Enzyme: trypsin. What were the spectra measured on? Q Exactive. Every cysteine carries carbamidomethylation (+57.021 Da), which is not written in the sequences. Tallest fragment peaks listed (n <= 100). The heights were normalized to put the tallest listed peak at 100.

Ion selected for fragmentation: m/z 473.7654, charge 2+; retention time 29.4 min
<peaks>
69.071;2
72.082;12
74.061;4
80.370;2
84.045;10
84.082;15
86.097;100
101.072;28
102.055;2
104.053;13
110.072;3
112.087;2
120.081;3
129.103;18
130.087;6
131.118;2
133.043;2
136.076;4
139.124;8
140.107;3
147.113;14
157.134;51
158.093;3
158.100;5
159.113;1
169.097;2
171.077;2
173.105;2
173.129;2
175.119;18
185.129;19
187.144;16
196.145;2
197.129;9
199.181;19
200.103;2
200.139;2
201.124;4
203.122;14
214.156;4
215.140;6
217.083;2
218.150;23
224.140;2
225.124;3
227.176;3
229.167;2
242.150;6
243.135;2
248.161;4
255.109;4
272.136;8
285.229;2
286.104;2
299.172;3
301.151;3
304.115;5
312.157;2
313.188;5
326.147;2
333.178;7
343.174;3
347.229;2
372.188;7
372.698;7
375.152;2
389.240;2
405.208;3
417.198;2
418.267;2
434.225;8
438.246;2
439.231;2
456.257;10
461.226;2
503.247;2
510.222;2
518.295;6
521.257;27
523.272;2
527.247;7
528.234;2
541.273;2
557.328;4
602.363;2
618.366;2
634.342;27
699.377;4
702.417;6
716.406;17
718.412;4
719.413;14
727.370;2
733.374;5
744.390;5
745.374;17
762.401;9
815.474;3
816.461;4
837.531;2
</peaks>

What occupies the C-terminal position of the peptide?
Lysine, K.

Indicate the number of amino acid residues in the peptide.
9 residues in total.

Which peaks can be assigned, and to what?
m/z 147.113: y_1 +K
m/z 218.150: y_2 +A
m/z 333.178: y_3 +D
m/z 434.225: y_4 +T
m/z 521.257: y_5 +S
m/z 634.342: y_6 +L
m/z 762.401: y_7 +Q
m/z 438.246: y_8 2+ +L
m/z 185.129: b_2 +AL
m/z 313.188: b_3 +Q
m/z 129.103: y_1-H2O
m/z 130.087: y_1-NH3
m/z 200.139: y_2-H2O
m/z 201.124: y_2-NH3
m/z 417.198: y_4-NH3
m/z 503.247: y_5-H2O
m/z 744.390: y_7-H2O
m/z 745.374: y_7-NH3
m/z 372.698: y_7-H2O 2+
m/z 157.134: a_2
m/z 214.156: internal-LQ-CO
m/z 217.083: internal-TD
m/z 242.150: internal-LQ
m/z 286.104: internal-STD-H2O
m/z 304.115: internal-STD
m/z 375.152: internal-STDA
m/z 74.061: Imm-T
m/z 84.045: Imm-Q-NH3
m/z 84.082: Imm-K-NH3
m/z 86.097: Imm-L/I
m/z 101.072: Imm-Q

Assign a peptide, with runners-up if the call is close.
ALQLSTDAK [confident]